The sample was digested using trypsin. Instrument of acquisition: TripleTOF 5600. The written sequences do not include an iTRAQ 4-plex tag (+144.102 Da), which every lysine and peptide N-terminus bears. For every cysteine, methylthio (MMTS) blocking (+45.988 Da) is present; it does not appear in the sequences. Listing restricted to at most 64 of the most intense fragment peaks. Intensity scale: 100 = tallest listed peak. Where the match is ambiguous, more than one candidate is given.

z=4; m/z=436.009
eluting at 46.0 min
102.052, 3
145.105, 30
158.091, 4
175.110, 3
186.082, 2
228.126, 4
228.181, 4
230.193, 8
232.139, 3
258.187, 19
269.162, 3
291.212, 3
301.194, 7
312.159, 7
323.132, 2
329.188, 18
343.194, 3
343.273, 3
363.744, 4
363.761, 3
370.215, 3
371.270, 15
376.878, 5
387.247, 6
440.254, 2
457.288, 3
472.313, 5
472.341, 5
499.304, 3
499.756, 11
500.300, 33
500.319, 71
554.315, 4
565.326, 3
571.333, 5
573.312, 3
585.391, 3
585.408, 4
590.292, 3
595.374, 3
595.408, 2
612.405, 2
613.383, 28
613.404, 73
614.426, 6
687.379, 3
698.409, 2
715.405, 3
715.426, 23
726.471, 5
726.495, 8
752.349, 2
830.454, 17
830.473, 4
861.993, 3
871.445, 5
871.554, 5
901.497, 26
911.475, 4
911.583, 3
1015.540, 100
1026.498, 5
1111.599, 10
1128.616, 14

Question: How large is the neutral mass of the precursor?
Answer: Using (m/z − 1.00728) × 4, the mass is 1740.007 Da.

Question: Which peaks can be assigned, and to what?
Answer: 232.14 = y2 +GR | 329.19 = y3 +P | 301.19 = y4²⁺ +K | 715.43 = y5 +N | 830.45 = y6 +D | 901.50 = y7 +A | 1015.54 = y8 +N | 1128.62 = y9 +L | 376.88 = y9³⁺ | 500.32 = b3 +LIE | 613.40 = b4 +I | 726.50 = b5 +L | 911.58 = b7 +NA | 158.09 = y1-NH3 | 698.41 = y5-NH3 | 499.76 = y8-NH3²⁺ | 1111.60 = y9-NH3 | 585.41 = a4 | 387.25 = NK internal | 573.31 = ADNK internal

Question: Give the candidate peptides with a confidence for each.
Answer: LIEILNADNKPGR [99%]

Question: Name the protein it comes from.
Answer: Phospho-2-dehydro-3-deoxyheptonate aldolase (At1g22410, Q9SK84), residues 373 to 385 (other genes whose proteins hold it: 2).